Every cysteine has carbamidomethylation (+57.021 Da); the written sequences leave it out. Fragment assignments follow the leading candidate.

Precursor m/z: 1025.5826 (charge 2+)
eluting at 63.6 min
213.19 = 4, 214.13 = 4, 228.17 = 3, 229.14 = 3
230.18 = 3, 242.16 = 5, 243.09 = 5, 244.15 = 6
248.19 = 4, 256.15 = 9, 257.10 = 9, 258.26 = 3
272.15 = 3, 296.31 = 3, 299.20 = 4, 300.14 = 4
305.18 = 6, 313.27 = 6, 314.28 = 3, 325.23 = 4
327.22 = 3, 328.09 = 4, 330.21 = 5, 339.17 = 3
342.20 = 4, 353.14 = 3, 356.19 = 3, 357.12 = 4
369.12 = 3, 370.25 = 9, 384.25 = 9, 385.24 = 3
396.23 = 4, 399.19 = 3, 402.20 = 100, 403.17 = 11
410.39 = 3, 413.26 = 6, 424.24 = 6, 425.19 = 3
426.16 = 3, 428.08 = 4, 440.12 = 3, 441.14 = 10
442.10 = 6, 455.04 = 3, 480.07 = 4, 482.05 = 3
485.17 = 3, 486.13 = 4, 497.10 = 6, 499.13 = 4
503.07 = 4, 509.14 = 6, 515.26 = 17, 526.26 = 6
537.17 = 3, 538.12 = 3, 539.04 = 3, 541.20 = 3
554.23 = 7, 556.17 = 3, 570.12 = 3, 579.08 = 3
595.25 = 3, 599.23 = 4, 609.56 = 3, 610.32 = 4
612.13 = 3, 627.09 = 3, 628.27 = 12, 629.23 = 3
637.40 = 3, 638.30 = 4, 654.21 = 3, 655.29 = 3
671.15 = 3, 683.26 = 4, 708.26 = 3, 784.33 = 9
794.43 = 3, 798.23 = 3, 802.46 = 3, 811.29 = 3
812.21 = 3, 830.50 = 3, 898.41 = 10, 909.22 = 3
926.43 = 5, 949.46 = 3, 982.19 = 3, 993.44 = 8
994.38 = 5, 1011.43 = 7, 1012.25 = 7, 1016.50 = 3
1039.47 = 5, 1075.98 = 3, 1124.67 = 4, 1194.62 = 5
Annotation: 228.17 a3; 248.19 y2; 256.15 b3; 305.18 y3; 384.25 y4-H2O; 402.20 y4; 403.17 y4 isotope; 424.24 b5-NH3; 441.14 b5; 515.26 y5; 526.26 a6; 537.17 b6-NH3; 554.23 b6; 610.32 y6-H2O; 628.27 y6; 629.23 y6 isotope; 655.29 a7; 683.26 b7; 784.33 y8; 794.43 b8-NH3; 811.29 b8; 898.41 y9 or a9; 926.43 b9; 993.44 y10-H2O; 994.38 y10-H2O isotope; 1039.47 b10
What it could be:
- ALAGQLEQDILNGVLLPGTK, 0.50
- ALAGQLEQDIINGVLIPGTK, 0.50
The sequence fits with Ile and with Leu.
Measured neutral mass: 2049.151 Da

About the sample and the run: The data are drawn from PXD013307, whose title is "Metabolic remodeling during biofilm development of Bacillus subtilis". Species: Bacillus subtilis subsp. subtilis NCIB 3610 = ATCC 6051 = DSM 10. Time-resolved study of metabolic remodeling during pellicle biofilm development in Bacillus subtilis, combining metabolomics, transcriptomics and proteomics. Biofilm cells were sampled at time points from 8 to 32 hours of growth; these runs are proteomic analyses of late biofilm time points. Recorded for this sample: strain: NCIB 3610; material: pellicle biofilm cells; time: 28 h. The sample was digested using trypsin. These are HCD spectra. Expect fragment mass errors of up to 0.5 m/z.